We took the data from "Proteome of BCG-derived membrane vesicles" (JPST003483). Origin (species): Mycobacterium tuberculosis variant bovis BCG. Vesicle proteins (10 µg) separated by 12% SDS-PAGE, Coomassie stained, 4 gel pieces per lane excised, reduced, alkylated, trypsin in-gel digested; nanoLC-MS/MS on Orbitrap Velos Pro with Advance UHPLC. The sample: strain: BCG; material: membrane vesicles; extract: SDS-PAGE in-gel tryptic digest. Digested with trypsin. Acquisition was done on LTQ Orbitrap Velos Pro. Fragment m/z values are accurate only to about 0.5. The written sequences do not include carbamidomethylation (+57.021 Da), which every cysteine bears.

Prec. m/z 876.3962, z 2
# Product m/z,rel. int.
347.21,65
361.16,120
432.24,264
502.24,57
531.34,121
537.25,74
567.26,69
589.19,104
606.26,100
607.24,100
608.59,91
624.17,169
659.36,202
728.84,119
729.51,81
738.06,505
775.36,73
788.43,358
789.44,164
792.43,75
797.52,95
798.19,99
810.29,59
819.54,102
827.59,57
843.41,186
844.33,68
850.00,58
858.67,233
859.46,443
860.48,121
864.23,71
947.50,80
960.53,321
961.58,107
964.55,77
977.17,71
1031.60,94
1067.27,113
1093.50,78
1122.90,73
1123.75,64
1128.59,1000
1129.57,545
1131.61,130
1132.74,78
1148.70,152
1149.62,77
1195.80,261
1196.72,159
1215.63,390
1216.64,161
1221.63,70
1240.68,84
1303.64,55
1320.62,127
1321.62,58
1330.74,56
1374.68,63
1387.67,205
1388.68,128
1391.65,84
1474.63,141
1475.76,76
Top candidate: NYSGDSPATAQ[Deamidated]QVAADR (very high)
Mods: deamidation on Q11
Chemical formula: C71H110N22O30
Error: +1.2 ppm
Explained intensity: 74%
Bonds covered: 14 of 16
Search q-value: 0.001
From protein: UPF0182 protein Rv3193c (Rv3193c, P9WFL3)
Taxon: Mycobacterium tuberculosis
Neutral mass: 1750.778 Da
Residues whose order the peaks leave open: A15-R17
Fragment assignments: 347.21 [b3-18], 361.16 [y3], 432.24 [y4], 531.34 [y5], 537.25 [b5], 606.26 [b6-18], 607.24 [b6-17], 608.59 [y12(2+)], 624.17 [b6], 659.36 [y6], 728.84 [y15-18(2+)], 738.06 [y15(2+)], 775.36 [b8-17], 788.43 [y7], 789.44 [y7+i], 792.43 [b8], 819.54 [y16(2+)], 859.46 [y8], 860.48 [y8+i], 947.50 [b10-17], 960.53 [y9], 961.58 [y9+i], 964.55 [b10], 1031.60 [y10], 1093.50 [b11], 1128.59 [y11], 1129.57 [y11+i], 1215.63 [y12], 1216.64 [y12+i], 1221.63 [b12], 1303.64 [b13-17], 1320.62 [b13], 1321.62 [b13+i], 1330.74 [y13], 1374.68 [b14-17], 1387.67 [y14], 1388.68 [y14+i], 1391.65 [b14], 1474.63 [y15], 1475.76 [y15+i]